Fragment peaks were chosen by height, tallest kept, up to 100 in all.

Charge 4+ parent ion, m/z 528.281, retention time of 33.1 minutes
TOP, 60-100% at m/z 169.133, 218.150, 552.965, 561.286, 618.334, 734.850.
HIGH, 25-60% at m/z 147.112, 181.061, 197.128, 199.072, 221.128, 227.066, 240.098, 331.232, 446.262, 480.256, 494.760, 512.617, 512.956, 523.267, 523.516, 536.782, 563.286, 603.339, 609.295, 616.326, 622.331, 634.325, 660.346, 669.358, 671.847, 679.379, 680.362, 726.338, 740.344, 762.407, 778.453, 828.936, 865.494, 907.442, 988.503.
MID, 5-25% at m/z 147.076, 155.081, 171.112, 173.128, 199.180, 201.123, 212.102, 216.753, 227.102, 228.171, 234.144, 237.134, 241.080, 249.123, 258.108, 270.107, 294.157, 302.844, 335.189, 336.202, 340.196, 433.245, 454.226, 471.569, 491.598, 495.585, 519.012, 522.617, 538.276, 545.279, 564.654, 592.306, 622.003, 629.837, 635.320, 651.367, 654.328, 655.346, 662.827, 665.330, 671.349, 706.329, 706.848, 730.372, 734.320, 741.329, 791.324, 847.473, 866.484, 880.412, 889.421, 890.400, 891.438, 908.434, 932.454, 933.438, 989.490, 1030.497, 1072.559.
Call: EQPVPRASAVSPEKAPMTSK (prob. 0.99)
Modifications: none; Calculated monoisotopic mass: 2109.0888 Da; Explained intensity: 23%; Cleavages seen: 10 of 19; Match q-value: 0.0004; Source protein: Treacle protein (Tcof1, O08784); Location: 1206-1225
Marked peaks:
y1: 147.112
y2: 234.144
b2-H2O: 240.098
b2-NH3: 241.080
b2: 258.108
y3: 335.189
b4: 454.226
y9^2: 494.760
y10^2: 538.276
y5-H2O: 545.279
y16^3: 552.965
y5: 563.286
y18^3: 618.334
y6: 634.325
int PEKAPM: 654.328
b19^3: 655.346
b14-NH3^2: 730.372
y7: 762.407
y16^2: 828.936
y9: 988.503

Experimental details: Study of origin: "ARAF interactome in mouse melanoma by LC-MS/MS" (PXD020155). The sample was sourced from Mus musculus. Proteolytic enzyme: trypsin. The instrument was Q Exactive HF-X, and the fragmentation method was HCD.